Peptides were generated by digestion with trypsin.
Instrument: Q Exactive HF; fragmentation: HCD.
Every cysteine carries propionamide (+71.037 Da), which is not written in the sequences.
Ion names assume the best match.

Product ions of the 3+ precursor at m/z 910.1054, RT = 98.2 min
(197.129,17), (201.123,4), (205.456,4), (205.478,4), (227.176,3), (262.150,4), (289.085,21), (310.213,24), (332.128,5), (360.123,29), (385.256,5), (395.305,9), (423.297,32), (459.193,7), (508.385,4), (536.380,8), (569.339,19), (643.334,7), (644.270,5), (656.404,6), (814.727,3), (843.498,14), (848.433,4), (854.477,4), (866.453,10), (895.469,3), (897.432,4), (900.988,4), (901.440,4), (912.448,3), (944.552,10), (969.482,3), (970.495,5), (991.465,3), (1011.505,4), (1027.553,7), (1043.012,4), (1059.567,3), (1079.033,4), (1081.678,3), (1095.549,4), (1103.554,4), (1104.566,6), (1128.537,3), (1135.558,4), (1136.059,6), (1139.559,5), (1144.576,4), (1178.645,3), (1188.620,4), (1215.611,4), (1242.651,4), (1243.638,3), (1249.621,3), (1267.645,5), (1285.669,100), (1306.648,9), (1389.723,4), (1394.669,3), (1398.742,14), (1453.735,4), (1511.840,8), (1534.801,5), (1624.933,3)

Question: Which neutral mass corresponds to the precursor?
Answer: By the relation M = (m/z − 1.00728) × 3, M is 2727.294 Da.

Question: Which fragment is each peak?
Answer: 262.15 [y_2 +SR], 569.34 [y_5 +PPI], 1306.65 [y_11], 1453.74 [y_12 +F], 848.43 [y_14(2+) +EL], 912.45 [y_15(2+) +Q], 969.48 [y_16(2+) +N], 1043.01 [y_17(2+) +F], 1135.56 [y_19(2+) +NA], 289.09 [b_2 +[+42.0106]-MD], 360.12 [b_3 +A], 459.19 [b_4 +V], 644.27 [b_6 +NA], 1242.65 [y_11-CH4SO], 1389.72 [y_12-CH4SO], 1103.55 [y_19-CH4SO(2+)], 332.13 [a_3], 1136.06 [y_19(2+) M+1]

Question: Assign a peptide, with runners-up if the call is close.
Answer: [+42.0106]-MDAVNAFNQELFSLM[+15.9949]DM[+15.9949]KPPISR, firm, 99%

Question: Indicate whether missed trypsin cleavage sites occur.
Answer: No missed sites.

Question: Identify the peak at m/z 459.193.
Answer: Assignment for m/z 459.193: b_4, i.e. the first 4 residues (MDAV), charge 1+.

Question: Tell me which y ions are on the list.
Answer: y2, y5, y11, y12, y14, y15, y16, y17 and y19.